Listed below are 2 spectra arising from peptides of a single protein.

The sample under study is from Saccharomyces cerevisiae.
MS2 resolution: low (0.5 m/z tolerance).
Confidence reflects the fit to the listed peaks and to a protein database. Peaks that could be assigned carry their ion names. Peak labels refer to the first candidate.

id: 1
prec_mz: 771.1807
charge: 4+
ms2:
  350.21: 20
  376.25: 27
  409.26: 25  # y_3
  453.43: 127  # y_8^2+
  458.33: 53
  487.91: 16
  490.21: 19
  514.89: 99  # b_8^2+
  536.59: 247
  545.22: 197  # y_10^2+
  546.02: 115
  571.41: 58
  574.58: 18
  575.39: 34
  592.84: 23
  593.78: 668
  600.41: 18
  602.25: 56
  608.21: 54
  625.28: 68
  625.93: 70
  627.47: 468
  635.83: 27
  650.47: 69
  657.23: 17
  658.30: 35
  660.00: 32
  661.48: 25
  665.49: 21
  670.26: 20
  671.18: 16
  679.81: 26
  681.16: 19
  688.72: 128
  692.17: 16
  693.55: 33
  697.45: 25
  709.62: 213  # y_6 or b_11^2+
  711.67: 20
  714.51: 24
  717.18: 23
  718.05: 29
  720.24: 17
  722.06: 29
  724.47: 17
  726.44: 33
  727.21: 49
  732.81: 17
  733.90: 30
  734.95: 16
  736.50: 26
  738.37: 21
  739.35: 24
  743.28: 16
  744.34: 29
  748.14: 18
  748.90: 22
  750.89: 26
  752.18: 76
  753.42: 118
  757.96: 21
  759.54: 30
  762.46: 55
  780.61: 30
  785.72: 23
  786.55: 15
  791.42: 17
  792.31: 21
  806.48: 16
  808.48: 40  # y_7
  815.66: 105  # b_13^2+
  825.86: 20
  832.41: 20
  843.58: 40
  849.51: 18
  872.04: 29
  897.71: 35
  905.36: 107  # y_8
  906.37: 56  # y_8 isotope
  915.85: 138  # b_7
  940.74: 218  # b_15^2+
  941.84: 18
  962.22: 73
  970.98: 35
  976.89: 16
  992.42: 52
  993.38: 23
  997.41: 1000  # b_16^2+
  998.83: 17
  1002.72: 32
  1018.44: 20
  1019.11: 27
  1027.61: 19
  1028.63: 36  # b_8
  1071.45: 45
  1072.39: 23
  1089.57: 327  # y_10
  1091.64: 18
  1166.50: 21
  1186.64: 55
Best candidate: (+229.16)-FLPAADALLEM(+15.99)IVLHLPSPVTAQAYR
Confidence in the match: 0.99

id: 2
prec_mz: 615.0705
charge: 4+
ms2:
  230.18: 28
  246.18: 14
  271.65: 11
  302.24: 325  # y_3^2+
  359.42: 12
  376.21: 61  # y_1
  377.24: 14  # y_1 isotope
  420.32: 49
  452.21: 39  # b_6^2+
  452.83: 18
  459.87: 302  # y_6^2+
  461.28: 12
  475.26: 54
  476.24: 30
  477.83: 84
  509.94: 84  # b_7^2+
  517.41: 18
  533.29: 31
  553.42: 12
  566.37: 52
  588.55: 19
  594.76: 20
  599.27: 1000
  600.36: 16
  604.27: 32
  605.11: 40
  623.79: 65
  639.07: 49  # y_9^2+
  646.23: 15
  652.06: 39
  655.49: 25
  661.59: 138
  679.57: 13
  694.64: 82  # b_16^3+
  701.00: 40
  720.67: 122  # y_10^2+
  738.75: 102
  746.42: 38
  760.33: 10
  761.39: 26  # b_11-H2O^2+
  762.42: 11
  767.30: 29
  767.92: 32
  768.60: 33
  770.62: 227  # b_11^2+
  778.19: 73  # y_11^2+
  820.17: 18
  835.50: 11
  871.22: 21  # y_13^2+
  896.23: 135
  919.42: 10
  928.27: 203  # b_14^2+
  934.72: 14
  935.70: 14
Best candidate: (+229.16)-ARIM(+15.99)ADDYGWDVTDARK(+229.16)
Confidence in the match: 0.99

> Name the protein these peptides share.
Elongation factor 2 (EFT1, P32324).

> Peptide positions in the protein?
FLPAADALLEMIVLHLPSPVTAQAYR (327-352), ARIMADDYGWDVTDARK (616-632).

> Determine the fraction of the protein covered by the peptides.
43 of 842 residues covered (5%).